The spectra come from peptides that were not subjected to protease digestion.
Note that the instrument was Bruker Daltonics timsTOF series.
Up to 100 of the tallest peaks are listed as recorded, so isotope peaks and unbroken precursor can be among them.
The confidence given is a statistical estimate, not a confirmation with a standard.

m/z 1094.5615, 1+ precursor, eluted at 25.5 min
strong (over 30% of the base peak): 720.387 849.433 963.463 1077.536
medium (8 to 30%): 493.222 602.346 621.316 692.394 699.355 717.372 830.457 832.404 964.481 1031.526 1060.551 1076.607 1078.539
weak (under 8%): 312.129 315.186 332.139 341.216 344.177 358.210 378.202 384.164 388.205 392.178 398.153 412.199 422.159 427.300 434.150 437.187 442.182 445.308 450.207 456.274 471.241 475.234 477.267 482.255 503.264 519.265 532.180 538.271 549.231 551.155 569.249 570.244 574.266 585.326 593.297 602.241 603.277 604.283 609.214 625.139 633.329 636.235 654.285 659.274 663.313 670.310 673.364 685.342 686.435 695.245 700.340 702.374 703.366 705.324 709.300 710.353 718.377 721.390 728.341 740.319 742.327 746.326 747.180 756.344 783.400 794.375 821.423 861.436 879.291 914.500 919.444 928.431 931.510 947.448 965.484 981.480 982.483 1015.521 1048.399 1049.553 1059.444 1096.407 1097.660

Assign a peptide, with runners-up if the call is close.
TYLDKVENI - 0.99

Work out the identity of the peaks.
378.202: b3, 392.178: int(YLD), 456.274: int(LDKV), 493.222: b4, 585.326: y5-17, 602.346: y5, 621.316: b5, 692.394: a6, 699.355: y6-18, 700.340: y6-17, 702.374: b6-18, 703.366: b6-17, 717.372: y6, 718.377: y6 13C, 720.387: b6, 721.390: b6 13C, 821.423: a7, 830.457: y7, 832.404: b7-17, 849.433: b7, 963.463: b8, 964.481: b8 13C, 965.484: b8 13C2, 1077.536: p-17, 1078.539: p-17 13C

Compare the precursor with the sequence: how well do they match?
Referenced to the computed m/z of 1094.5728, the error is -10.3 ppm.

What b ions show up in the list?
b3, b4, b5, b6, b7 and b8.